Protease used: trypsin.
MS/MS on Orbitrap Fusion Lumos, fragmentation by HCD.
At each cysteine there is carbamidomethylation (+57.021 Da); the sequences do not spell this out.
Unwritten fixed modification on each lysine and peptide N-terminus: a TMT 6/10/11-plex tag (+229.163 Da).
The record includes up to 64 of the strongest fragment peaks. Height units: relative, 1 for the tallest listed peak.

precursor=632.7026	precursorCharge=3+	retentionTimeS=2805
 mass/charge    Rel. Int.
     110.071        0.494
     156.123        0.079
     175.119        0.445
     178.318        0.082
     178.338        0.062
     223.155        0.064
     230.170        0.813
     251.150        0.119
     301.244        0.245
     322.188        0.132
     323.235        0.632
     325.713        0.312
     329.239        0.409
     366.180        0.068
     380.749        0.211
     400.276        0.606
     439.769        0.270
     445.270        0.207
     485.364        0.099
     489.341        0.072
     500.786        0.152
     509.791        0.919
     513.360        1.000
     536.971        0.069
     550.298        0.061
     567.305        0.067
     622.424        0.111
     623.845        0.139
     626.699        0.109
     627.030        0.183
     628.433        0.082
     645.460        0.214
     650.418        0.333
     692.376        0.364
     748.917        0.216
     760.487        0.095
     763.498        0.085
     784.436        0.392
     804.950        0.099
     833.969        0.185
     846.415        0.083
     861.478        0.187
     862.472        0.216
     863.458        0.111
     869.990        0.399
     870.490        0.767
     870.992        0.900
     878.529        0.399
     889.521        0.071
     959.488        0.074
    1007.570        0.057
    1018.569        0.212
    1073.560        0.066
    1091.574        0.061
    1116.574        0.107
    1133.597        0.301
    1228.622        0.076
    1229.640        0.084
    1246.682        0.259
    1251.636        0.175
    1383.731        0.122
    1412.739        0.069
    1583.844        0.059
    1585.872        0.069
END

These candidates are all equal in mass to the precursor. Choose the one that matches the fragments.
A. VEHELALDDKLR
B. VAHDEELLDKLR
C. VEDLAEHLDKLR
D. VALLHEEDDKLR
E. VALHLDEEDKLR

Candidate E: VALHLDEEDKLR.

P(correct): 99%
Identified fragments: 110.071 -> imm. H; 175.119 -> y1; 223.155 -> internal LH-CO; 230.170 -> intact tag; 251.150 -> internal LH; 301.244 -> a1; 322.188 -> internal ALH; 323.235 -> y3 2+; 325.713 -> b4 2+; 329.239 -> b1; 366.180 -> internal HLD; 380.749 -> y4 2+; 400.276 -> b2; 439.769 -> b6 2+; 445.270 -> y5 2+; 485.364 -> a3; 500.786 -> y6-H2O 2+; 509.791 -> y6 2+; 513.360 -> b3; 567.305 -> y7 2+; 622.424 -> a4; 623.845 -> y8 2+; 626.699 -> precursor-H2O 3+; 627.030 -> precursor-NH3 3+; 628.433 -> y3-NH3; 645.460 -> y3; 650.418 -> b4; 692.376 -> y9 2+; 748.917 -> y10 2+; 760.487 -> y4; 763.498 -> b5; 784.436 -> y11 2+; 804.950 -> b10 2+; 878.529 -> b6; 889.521 -> y5; 1007.570 -> b7; 1018.569 -> y6; 1116.574 -> y7-NH3; 1133.597 -> y7; 1229.640 -> y8-NH3; 1246.682 -> y8; 1251.636 -> b9; 1383.731 -> y9